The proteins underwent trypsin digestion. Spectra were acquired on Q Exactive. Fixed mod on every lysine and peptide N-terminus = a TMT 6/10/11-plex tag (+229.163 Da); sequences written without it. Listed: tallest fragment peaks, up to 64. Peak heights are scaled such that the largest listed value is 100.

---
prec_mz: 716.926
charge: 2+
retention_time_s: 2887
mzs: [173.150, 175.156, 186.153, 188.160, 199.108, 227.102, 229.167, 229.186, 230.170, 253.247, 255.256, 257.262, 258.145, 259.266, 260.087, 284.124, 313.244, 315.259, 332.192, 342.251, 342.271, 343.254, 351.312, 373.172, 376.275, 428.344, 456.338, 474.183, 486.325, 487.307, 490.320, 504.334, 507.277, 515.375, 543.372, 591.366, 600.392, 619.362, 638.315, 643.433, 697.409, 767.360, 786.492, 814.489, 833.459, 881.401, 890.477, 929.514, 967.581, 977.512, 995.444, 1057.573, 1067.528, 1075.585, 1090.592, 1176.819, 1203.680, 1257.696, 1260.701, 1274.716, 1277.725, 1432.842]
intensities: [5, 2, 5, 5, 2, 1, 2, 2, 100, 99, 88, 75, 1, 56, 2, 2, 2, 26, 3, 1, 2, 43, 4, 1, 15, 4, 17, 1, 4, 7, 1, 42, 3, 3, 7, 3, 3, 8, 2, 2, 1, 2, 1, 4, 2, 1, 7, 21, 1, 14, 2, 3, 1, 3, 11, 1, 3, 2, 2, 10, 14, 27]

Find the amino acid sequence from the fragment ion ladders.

Precursor record: m/z 716.926 | charge 2+ | neutral mass 1431.837 Da.

Stepping through the y ions from the C-terminus, beginning from water plus a proton (19.018):
y1 376.275: +357.257 = K(+229.16)
y2 504.334: +128.059 = Q
y3 619.362: +115.028 = D
y5 833.459: +214.097 = a gap (could be D + V, in either order)
y6 890.477: +57.018 = G
y7 977.512: +87.035 = S
y8 1090.592: +113.080 = L/I
MH+ - last y ion: 342.25 = L/I with the terminal +229.16

Series: b; read from: N-terminus; start: a proton (1.007):
b1 343.254: +342.247 = L/I with the terminal +229.16
b2 456.338: +113.084 = L/I
b3 543.372: +87.034 = S
b4 600.392: +57.020 = G
b6 814.489: +214.097 = a gap (could be D + V, in either order)
b7 929.514: +115.025 = D
b8 1057.573: +128.059 = Q
Going from the last b ion to the whole peptide (MH+ minus water): 357.26 = K(+229.16)

The steps fix LLSG(214.097 Da)DQK, where a mass stands for residues that they leave open. Leu and Ile weigh the same, so both are written L.

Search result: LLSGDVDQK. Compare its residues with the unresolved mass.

- DV: calculated 214.095, observed 214.097
Its calculated mass is 1431.834 Da, and the precursor gives 1431.837.

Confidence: firm, 99%
Interpreted peaks:
intact tag	230.170
int. LSG	258.145
int. SGD	260.087
a1	315.259
b1	343.254
int. LSGD	373.172
y1	376.275
a2	428.344
b2	456.338
y2-H2O	486.325
y2-NH3	487.307
y2	504.334
a3	515.375
b3	543.372
b4	600.392
y3	619.362
b5-H2O	697.409
a6	786.492
b6	814.489
y5	833.459
y6	890.477
b7	929.514
y7	977.512
b8	1057.573
y8	1090.592
prec	1432.842